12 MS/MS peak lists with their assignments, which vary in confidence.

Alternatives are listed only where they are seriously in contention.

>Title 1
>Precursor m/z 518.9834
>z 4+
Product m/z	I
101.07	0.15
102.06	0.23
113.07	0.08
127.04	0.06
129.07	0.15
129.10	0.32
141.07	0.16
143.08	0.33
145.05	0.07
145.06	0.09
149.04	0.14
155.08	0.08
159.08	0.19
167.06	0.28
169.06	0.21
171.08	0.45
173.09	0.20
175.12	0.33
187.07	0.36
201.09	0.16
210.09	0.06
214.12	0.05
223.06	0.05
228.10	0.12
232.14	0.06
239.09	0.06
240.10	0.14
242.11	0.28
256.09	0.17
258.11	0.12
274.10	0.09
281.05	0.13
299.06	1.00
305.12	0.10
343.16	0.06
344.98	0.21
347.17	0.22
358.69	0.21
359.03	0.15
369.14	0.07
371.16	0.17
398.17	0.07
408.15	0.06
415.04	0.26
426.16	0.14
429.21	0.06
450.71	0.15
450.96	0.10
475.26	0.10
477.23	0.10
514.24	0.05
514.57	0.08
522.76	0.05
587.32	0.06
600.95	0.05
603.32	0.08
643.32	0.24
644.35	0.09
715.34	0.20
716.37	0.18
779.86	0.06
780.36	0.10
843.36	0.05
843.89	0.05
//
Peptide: EGSP[Oxidation]GAEGSP[Oxidation]GRDGAP[Oxidation]GAKGDR
Match confidence: 0.75
Next best: -
Fragment matches: 102.06 a(1); 159.08 a(2); 169.06 b(2)-H2O; 175.12 y(1); 187.07 b(2); 240.10 internal-GSP[Oxidation]-H2O; 242.11 internal-P[Oxidation]GA; 256.09 b(3)-H2O; 258.11 internal-GSP[Oxidation]; 274.10 b(3); 347.17 y(3); 358.69 y(7)(2+); 369.14 b(4)-H2O; 371.16 internal-P[Oxidation]GAE; 426.16 b(5)-H2O; 429.21 y(13)(3+); 450.71 y(19)(4+); 450.96 y(19)(4+)+i; 475.26 y(4); 477.23 y(15)(3+); 603.32 y(6); 643.32 y(13)(2+); 715.34 y(15)(2+); 716.37 y(7); 779.86 y(16)(2+); 780.36 y(16)(2+)+i; 843.89 y(18)(2+)

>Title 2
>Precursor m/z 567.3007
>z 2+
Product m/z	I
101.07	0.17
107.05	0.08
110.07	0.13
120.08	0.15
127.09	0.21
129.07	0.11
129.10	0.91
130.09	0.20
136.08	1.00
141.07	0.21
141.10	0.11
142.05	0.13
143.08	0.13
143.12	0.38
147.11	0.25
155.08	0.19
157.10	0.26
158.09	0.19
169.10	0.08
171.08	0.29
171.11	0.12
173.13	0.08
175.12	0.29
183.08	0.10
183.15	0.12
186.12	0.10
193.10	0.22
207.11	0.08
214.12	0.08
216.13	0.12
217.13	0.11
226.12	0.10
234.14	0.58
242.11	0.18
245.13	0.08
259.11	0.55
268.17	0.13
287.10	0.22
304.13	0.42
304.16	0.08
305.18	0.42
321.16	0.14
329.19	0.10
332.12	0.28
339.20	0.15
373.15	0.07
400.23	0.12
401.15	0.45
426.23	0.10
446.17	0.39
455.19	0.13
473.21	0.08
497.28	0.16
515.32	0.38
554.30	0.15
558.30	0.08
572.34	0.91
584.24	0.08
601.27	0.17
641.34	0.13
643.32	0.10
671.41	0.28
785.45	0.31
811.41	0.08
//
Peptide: [Carbamidomethyl]-QYNVGPLASK
Match confidence: 0.30
Next best: -
Fragment matches: 101.07 imm. Q; 127.09 internal-GP-CO; 129.10 y(1)-H2O; 130.09 y(1)-NH3; 136.08 imm. Y; 147.11 y(1); 155.08 internal-GP; 157.10 internal-VG; 158.09 a(1); 186.12 internal-NV-CO; 214.12 internal-NV; 216.13 y(2)-H2O; 234.14 y(2); 268.17 internal-GPL; 305.18 y(3); 321.16 a(2); 332.12 b(2)-NH3; 339.20 internal-GPLA; 446.17 b(3)-NH3; 515.32 y(5); 558.30 precursor-H2O(2+); 572.34 y(6); 601.27 b(5)-H2O; 671.41 y(7); 785.45 y(8); 811.41 b(7)-H2O

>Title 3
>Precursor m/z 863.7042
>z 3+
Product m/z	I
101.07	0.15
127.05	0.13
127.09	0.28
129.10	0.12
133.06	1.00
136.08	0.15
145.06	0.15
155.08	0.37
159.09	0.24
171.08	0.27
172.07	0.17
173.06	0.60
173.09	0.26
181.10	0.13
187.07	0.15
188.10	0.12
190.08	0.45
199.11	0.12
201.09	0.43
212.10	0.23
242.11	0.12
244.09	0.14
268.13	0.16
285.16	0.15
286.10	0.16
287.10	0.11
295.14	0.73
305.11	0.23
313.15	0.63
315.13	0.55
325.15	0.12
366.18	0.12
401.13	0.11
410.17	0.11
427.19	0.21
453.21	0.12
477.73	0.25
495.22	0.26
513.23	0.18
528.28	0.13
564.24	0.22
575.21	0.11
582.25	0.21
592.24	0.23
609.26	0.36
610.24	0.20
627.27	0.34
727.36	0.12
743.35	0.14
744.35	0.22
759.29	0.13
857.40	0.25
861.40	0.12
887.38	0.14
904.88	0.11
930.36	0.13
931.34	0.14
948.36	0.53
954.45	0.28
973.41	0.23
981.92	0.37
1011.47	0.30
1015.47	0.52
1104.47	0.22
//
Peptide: AENPTNPGPGGSGYWRPGNSGSGSDGN
Match confidence: 0.90
Next best: -
Modifications: none
Chemical formula: C106H153N35O42
Bond coverage: 10 of 26
Fragment matches: 127.05 internal-GS-H2O; 127.09 internal-PG-CO; 133.06 y(1); 136.08 imm. Y; 145.06 internal-GS; 155.08 internal-PG; 159.09 imm. W; 172.07 y(2)-H2O; 173.06 y(2)-NH3; 173.09 a(2); 181.10 internal-PT-H2O; 190.08 y(2); 199.11 internal-PT; 201.09 b(2); 212.10 internal-NP; 244.09 internal-EN; 287.10 y(3)-H2O; 295.14 internal-NPT-H2O; 305.11 y(3); 313.15 internal-NPT; 315.13 b(3); 366.18 internal-NPGP; 427.19 internal-NPTN; 453.21 internal-PGPGGS; 495.22 b(5)-H2O; 513.23 b(5); 575.21 y(7)-H2O; 609.26 b(6)-H2O; 610.24 b(6)-NH3; 627.27 b(6); 904.88 y(19)(2+); 930.36 y(11)-H2O; 931.34 y(11)-NH3; 948.36 y(11); 973.41 y(21)-NH3(2+); 981.92 y(21)(2+); 1104.47 y(12)

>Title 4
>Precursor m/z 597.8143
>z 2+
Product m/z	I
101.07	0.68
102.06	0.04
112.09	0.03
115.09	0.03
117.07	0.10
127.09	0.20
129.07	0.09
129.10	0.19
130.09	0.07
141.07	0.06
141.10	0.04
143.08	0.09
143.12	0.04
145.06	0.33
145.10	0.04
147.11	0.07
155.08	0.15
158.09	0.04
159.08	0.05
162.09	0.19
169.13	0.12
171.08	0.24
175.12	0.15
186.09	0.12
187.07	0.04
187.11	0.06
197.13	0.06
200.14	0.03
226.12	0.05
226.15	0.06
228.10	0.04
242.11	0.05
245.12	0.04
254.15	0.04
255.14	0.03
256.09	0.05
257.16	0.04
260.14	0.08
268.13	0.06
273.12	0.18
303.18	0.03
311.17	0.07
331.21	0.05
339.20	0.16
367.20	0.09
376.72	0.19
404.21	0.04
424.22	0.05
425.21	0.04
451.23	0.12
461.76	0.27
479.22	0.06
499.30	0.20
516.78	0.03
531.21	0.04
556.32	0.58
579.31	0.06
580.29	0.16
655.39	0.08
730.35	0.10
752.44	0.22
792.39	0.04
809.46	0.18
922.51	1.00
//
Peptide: no reliable match

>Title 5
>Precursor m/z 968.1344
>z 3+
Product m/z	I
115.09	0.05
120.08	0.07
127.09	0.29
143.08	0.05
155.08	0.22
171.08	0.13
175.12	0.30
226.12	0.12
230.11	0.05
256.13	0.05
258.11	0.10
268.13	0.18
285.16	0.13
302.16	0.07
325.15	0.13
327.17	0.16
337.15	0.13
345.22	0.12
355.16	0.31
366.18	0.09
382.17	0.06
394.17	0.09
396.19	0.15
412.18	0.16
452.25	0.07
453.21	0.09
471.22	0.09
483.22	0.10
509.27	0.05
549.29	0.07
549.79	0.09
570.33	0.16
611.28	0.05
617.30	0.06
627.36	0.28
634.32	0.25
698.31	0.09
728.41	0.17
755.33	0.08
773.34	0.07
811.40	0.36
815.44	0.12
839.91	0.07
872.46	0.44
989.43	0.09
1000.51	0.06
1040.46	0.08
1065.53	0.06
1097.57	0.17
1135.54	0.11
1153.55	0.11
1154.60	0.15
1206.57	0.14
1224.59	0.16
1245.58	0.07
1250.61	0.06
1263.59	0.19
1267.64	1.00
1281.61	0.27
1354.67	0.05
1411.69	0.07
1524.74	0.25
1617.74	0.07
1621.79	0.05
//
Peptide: GPTGSAGTSGPP[Oxidation]GLAGPP[Oxidation]GSP[Oxidation]GPQGSTGPQGIR
Match confidence: 0.70
Next best: -
Fragment matches: 127.09 a(2); 143.08 internal-P[Oxidation]G-CO; 155.08 b(2); 171.08 internal-P[Oxidation]G; 175.12 y(1); 226.12 internal-PQ; 230.11 internal-AGT; 256.13 b(3); 258.11 internal-P[Oxidation]GS; 268.13 internal-GPP[Oxidation]; 325.15 internal-GPP[Oxidation]G; 345.22 y(3); 355.16 internal-SGPP[Oxidation]; 382.17 b(5)-H2O; 396.19 internal-P[Oxidation]GPQ; 452.25 internal-PP[Oxidation]GLA; 453.21 b(6)-H2O; 471.22 b(6); 509.27 internal-PP[Oxidation]GLAG; 549.29 y(11)(2+); 549.79 y(11)(2+)+i; 570.33 y(5); 611.28 b(8)-H2O; 627.36 y(6); 634.32 y(13)(2+); 698.31 b(9)-H2O; 728.41 y(7); 755.33 b(10)-H2O; 773.34 b(10); 811.40 y(17)(2+); 815.44 y(8); 839.91 y(18)(2+); 872.46 y(9); 1000.51 y(10); 1040.46 b(13); 1065.53 y(23)(2+); 1097.57 y(11); 1135.54 b(14)-H2O; 1153.55 b(14); 1154.60 y(12); 1206.57 b(15)-H2O; 1224.59 b(15); 1250.61 y(13)-NH3; 1263.59 b(16)-H2O; 1267.64 y(13); 1281.61 b(16); 1354.67 y(14); 1411.69 y(15); 1524.74 y(16); 1617.74 b(20)-H2O; 1621.79 y(17)

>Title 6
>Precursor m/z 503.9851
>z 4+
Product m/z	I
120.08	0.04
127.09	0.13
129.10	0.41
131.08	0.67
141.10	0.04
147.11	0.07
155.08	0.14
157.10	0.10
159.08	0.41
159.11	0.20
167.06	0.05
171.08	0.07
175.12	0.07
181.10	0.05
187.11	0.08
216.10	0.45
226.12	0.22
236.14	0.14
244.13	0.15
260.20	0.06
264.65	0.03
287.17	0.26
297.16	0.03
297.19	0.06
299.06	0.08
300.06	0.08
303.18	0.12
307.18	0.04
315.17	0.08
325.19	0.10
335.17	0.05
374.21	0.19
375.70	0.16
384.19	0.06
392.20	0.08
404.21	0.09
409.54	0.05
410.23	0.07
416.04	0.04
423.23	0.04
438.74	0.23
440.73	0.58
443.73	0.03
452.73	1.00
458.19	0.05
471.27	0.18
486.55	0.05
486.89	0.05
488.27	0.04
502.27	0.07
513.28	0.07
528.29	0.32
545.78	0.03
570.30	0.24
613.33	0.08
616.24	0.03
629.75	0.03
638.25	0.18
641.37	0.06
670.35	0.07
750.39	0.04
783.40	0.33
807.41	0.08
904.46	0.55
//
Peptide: NGDRGETGPAGPAGPIGPAGAR plus a calcium ion in place of two protons (+37.947 Da), site not determined
Match confidence: 0.40
Next best: -
Fragment matches: 175.12 y(1); 236.14 y(5)(2+); 264.65 y(6)(2+); 303.18 y(3); 374.21 y(4); 471.27 y(5); 502.27 y(12)-NH3(2+); 528.29 y(6); 638.25 b(14)(2+); 641.37 y(7)

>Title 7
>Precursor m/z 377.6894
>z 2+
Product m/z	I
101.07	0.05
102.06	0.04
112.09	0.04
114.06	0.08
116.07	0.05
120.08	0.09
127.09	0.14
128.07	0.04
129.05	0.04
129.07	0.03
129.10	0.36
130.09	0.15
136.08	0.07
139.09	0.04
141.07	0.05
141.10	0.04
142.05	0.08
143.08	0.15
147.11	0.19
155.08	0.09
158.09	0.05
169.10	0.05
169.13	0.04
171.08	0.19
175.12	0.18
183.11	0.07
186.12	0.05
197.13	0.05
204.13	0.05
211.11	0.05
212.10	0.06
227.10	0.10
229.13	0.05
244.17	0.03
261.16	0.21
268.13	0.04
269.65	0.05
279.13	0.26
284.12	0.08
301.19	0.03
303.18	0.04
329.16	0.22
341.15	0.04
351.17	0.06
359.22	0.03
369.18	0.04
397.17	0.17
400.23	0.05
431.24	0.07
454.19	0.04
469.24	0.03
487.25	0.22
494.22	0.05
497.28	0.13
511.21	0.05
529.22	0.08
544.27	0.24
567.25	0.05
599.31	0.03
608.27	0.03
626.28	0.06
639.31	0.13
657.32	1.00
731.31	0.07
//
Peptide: GPP[Oxidation]GP[Oxidation]P[Oxidation]GK
Match confidence: 0.50
Next best: GP[Oxidation]P[Oxidation]GP[Oxidation]PGK (prob. 0.05); GP[Oxidation]PGP[Oxidation]P[Oxidation]GK (prob. 0.05)
Positional isomers that this scan does not fully resolve.
Fragment matches, taking the likeliest candidate: 127.09 a(2); 129.10 y(1)-H2O; 130.09 y(1)-NH3; 147.11 y(1); 155.08 b(2); 186.12 y(2)-H2O; 204.13 y(2); 268.13 b(3); 369.18 precursor-NH3(2+); 487.25 y(5); 608.27 b(7)

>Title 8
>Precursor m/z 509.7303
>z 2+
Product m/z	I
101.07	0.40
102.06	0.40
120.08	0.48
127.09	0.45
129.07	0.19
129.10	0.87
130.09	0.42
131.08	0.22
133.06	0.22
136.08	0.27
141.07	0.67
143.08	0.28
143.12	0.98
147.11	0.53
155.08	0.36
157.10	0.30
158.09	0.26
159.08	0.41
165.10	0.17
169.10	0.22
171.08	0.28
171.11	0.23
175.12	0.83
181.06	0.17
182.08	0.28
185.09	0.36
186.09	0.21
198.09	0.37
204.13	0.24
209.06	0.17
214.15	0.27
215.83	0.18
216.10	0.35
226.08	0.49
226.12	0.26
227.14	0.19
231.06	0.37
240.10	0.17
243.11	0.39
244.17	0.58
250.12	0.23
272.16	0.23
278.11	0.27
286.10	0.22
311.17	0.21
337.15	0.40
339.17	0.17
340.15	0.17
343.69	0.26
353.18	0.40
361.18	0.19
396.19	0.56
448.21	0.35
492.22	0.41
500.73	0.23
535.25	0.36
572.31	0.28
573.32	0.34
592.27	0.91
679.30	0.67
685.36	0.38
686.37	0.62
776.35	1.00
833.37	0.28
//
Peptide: [Carbamidomethyl]-QGPSGSSGER
Match confidence: 0.90
Next best: -
Modifications: carbamidomethylation on the N-terminus
Chemical formula: C38H63N15O18
Bond coverage: 8 of 9
Protein's organism: Mus musculus
Fragment matches: 101.07 imm. Q; 102.06 imm. E; 158.09 a(1); 175.12 y(1); 186.09 b(1); 226.08 b(2)-NH3; 243.11 b(2); 340.15 y(7)(2+); 361.18 y(3); 448.21 y(4); 500.73 precursor-H2O(2+); 535.25 y(5); 592.27 y(6); 679.30 y(7); 776.35 y(8); 833.37 y(9)

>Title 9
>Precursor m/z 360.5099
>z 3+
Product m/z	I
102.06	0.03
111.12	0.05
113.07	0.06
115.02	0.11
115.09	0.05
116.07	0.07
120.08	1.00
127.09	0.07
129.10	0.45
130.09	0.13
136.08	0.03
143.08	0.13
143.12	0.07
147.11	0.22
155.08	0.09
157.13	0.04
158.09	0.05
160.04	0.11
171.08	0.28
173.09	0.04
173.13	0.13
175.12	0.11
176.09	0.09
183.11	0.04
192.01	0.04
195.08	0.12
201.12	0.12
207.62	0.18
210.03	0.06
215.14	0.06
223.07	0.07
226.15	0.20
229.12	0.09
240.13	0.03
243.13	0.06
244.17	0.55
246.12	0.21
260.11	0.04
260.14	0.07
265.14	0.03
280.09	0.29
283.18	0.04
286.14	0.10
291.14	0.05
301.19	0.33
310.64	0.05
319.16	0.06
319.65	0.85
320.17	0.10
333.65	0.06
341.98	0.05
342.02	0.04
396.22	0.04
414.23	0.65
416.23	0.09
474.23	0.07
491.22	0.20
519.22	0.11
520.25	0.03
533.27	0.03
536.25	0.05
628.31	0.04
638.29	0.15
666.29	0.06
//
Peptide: QGFYGP[Oxidation]P[Oxidation]GPK
Match confidence: 0.35
Next best: -
Fragment matches: 120.08 imm. F; 129.10 y(1)-H2O; 130.09 y(1)-NH3; 136.08 imm. Y; 147.11 y(1); 158.09 a(2); 207.62 y(4)(2+); 226.15 y(2)-H2O; 244.17 y(2); 283.18 y(3)-H2O; 301.19 y(3); 396.22 y(4)-H2O; 414.23 y(4); 638.29 a(6); 666.29 b(6)

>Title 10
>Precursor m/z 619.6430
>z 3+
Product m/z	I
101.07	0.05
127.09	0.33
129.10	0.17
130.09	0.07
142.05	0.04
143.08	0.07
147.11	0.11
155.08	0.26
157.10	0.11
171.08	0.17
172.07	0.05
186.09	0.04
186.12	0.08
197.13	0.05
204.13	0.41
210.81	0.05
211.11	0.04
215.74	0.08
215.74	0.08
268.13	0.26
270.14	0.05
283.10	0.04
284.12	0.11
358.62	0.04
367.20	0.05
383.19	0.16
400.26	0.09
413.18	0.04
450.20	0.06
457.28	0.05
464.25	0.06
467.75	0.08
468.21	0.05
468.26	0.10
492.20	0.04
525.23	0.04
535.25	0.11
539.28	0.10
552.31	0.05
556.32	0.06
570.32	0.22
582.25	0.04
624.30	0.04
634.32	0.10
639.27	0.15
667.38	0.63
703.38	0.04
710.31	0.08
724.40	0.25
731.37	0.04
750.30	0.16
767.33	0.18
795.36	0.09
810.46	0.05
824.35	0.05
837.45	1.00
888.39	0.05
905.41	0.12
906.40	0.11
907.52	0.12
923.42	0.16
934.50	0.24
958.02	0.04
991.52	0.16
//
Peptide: VGP[Oxidation]P[Oxidation]GPSGNAGPP[Oxidation]GPP[Oxidation]GPVGK
Match confidence: 0.50
Next best: VGPP[Oxidation]GP[Oxidation]SGNAGPP[Oxidation]GPP[Oxidation]GPVGK (prob. 0.15)
Positional isomers that this scan does not fully resolve.
Fragment matches, taking the likeliest candidate: 127.09 internal-GP-CO; 129.10 a(2); 130.09 y(1)-NH3; 143.08 internal-GP[Oxidation]-CO; 147.11 y(1); 155.08 internal-GP; 157.10 b(2); 171.08 internal-GP[Oxidation]; 172.07 internal-GN; 186.09 internal-NA; 186.12 y(2)-H2O; 197.13 internal-PV; 204.13 y(2); 211.11 internal-PP[Oxidation]; 268.13 internal-P[Oxidation]GP; 270.14 b(3); 284.12 internal-GP[Oxidation]P[Oxidation]; 367.20 internal-P[Oxidation]GPV; 383.19 b(4); 400.26 y(4); 457.28 y(5); 464.25 internal-PP[Oxidation]GPV; 467.75 y(10)(2+); 468.21 internal-P[Oxidation]P[Oxidation]GPS; 525.23 internal-P[Oxidation]P[Oxidation]GPSG; 535.25 internal-PP[Oxidation]GPP[Oxidation]G; 570.32 y(6); 624.30 b(7); 667.38 y(7); 724.40 y(8); 795.36 b(9); 837.45 y(9); 905.41 b(11)-H2O; 906.40 b(11)-NH3; 923.42 b(11); 934.50 y(10); 991.52 y(11)

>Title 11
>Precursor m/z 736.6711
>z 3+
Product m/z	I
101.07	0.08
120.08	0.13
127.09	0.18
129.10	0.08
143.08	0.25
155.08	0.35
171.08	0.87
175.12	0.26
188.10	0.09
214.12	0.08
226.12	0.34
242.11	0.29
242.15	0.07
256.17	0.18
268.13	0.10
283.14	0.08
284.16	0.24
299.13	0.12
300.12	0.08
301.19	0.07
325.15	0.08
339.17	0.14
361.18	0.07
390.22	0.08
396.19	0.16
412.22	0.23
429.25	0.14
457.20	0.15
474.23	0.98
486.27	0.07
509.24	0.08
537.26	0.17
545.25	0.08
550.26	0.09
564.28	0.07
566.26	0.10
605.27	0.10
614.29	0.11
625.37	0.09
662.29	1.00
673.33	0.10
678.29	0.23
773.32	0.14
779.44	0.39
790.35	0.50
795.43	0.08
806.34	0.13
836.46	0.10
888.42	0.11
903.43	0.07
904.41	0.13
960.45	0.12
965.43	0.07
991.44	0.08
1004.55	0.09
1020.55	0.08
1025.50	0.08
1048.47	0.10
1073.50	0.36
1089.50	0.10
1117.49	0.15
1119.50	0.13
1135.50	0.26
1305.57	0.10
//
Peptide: GP[Oxidation]AGPP[Oxidation]GPP[Oxidation]GASGSP[Oxidation]GLQGMP[Oxidation]GER
Match confidence: 0.35
Next best: GPAGP[Oxidation]P[Oxidation]GPP[Oxidation]GASGSP[Oxidation]GLQGMP[Oxidation]GER (prob. 0.30)
Positional isomers that this scan does not fully resolve.
Fragment matches, taking the likeliest candidate: 101.07 imm. Q; 127.09 internal-GP-CO; 143.08 a(2); 155.08 internal-GP; 171.08 b(2); 175.12 y(1); 214.12 a(3); 226.12 internal-AGP; 242.11 b(3); 242.15 internal-LQ; 268.13 internal-GPP[Oxidation]; 284.16 internal-P[Oxidation]GL; 299.13 b(4); 300.12 internal-P[Oxidation]GE; 325.15 internal-GPP[Oxidation]G; 339.17 internal-P[Oxidation]AGP; 361.18 y(3); 396.19 b(5); 412.22 internal-P[Oxidation]GLQ; 457.20 y(4)-NH3; 474.23 y(4); 509.24 b(6); 537.26 y(10)(2+); 566.26 b(7); 605.27 y(5); 662.29 y(6); 773.32 y(7)-NH3; 790.35 y(7); 903.43 y(8); 904.41 b(11); 960.45 y(9); 991.44 b(12); 1048.47 b(13); 1073.50 y(10); 1117.49 b(14)-H2O; 1135.50 b(14); 1305.57 b(16)

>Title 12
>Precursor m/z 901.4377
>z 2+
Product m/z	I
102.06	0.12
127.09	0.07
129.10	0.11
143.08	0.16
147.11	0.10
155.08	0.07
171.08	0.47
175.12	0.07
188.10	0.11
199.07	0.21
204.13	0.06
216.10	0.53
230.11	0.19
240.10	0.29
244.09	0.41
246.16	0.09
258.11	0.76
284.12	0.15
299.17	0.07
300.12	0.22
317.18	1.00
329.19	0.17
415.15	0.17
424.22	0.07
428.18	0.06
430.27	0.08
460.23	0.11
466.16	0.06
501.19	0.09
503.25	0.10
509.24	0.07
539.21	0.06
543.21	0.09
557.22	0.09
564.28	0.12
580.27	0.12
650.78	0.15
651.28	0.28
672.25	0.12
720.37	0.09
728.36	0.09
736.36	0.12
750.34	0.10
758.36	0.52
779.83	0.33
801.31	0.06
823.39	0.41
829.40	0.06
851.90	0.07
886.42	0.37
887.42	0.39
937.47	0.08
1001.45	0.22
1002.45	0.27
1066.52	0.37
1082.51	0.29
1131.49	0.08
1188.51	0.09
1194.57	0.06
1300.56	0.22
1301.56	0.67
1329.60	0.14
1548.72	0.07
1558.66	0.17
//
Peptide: VGPP[Oxidation]GP[Oxidation]AGAP[Oxidation]GPAGPAGEP[Oxidation]GK
Match confidence: 0.65
Next best: -
Fragment matches: 102.06 imm. E; 129.10 a(2); 147.11 y(1); 204.13 y(2); 240.10 internal-AGE-H2O; 258.11 internal-AGE; 284.12 internal-P[Oxidation]GP[Oxidation]; 299.17 y(3)-H2O; 300.12 internal-GEP[Oxidation]; 317.18 y(3); 424.22 b(5); 503.25 y(5); 509.24 internal-PP[Oxidation]GP[Oxidation]AG; 728.36 y(8); 736.36 b(9); 823.39 y(19)(2+); 851.90 y(20)(2+); 1066.52 y(12); 1194.57 y(14); 1548.72 y(18)

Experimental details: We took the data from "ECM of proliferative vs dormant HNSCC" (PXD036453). The study covers Homo sapiens and Mus musculus. Protein cleavage by trypsin. MS/MS acquired on LTQ Orbitrap Velos.